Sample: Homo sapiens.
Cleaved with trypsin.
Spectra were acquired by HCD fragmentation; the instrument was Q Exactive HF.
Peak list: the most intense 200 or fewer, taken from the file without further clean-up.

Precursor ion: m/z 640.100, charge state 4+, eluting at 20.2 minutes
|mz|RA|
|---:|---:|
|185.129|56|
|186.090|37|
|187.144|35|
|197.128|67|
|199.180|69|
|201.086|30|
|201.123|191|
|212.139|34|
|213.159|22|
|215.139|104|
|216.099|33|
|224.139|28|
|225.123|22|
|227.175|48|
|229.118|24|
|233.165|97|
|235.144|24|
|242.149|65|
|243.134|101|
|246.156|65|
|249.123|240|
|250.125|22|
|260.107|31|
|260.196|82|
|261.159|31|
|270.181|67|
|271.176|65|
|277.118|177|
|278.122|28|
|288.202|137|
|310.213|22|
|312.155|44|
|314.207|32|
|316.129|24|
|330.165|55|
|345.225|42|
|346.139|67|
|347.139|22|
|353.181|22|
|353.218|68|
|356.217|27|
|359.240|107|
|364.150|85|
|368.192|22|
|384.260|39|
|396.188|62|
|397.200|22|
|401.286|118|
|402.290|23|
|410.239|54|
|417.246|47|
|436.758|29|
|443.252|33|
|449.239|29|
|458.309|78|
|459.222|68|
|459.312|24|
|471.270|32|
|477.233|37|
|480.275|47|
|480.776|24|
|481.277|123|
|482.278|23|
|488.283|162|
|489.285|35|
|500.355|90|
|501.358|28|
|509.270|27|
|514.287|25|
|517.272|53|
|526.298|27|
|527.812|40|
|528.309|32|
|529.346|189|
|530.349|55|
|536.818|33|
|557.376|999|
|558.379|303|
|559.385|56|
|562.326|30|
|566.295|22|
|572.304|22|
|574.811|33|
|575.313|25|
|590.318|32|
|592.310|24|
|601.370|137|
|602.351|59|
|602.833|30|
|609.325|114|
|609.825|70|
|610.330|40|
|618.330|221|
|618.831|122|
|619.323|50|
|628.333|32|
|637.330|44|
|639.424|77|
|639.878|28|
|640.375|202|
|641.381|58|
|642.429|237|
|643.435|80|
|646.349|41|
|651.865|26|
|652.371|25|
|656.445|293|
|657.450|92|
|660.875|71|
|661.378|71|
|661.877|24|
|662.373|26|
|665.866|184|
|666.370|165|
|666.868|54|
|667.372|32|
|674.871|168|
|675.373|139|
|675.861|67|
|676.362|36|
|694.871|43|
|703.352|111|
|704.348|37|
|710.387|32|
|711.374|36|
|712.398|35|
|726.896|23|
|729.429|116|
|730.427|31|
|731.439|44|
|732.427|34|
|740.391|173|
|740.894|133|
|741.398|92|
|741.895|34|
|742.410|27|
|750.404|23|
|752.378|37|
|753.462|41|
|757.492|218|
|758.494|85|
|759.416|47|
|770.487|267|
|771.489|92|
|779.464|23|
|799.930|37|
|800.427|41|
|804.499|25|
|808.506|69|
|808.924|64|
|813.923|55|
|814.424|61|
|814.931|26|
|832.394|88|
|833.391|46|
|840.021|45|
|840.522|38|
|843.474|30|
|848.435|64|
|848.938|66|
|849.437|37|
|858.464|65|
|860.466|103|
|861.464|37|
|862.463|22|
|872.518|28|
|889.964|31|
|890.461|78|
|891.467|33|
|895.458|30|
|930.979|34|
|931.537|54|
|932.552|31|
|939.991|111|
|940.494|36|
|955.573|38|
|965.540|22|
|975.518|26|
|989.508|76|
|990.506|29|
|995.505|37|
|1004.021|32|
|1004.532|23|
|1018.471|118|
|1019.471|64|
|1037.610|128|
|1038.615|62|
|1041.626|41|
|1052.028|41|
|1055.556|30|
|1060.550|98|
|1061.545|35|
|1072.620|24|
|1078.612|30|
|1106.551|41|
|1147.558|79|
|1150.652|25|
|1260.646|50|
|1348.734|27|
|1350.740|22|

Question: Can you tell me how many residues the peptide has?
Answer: Residues: 22.

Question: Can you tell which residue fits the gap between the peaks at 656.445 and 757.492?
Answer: The interval measures 101.047 and matches threonine (T), residue mass 101.048.

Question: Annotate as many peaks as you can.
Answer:
y5	557.376
y5 isotope	558.379
y6	656.445
a2	249.123
b11^2+	618.330
y7	757.492
internal SI	201.123
b12-H2O^2+	665.866
b2	277.118
b13^2+	740.391
b12^2+	674.871
b12-H2O^2+ isotope	666.370
b12^2+ isotope	675.373
y2	288.202
b13^2+ isotope	740.894
b11^2+ isotope	618.831
y3	401.286
b11-H2O^2+	609.325
b9-NH3	1060.550
y6 isotope	657.450
b13^2+ 2nd isotope	741.398
y4	500.355
b3	364.150
y7 isotope	758.494
b11-H2O^2+ isotope	609.825
internal IL-CO	199.180
b4-H2O	459.222
internal GVL	270.181
b3-H2O	346.139
y2-NH3	271.176
b14^2+ isotope	814.424
y5 2nd isotope	559.385
internal ESI	330.165
b14^2+	813.923
b12-H2O^2+ 2nd isotope	666.868
y8	931.537
internal IL	227.175
internal ESI-H2O	312.155
y14-H2O^2+	800.427
b11-H2O^2+ 2nd isotope	610.330
y3-NH3	384.260
b4	477.233
b9-NH3 isotope	1061.545
b13^2+ 3rd isotope	741.895
internal ESIL	443.252
b10^2+	574.811
internal SIL	314.207
b5	590.318
b12-H2O^2+ 3rd isotope	667.372
y9	1078.612
b7	843.474
a5	562.326
a4	449.239
b2 isotope	278.122
y4 isotope	501.358
b12	1348.734
b14^2+ 2nd isotope	814.931
b10^2+ isotope	575.313
y3 isotope	402.290
b3-H2O isotope	347.139
b10-NH3^2+	566.295
y15^3+	572.304
a2 isotope	250.125
internal VL	213.159

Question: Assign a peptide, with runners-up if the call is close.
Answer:
* FESILPRPHASIMFC(pam)TVGVLLR	0.90

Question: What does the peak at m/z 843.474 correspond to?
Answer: m/z 843.474 is assigned as b7, that is, the first 7 residues (FESILPR), charge 1+.

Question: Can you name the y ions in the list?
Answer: y2, y3, y4, y5, y6, y7, y8, y9 and y15.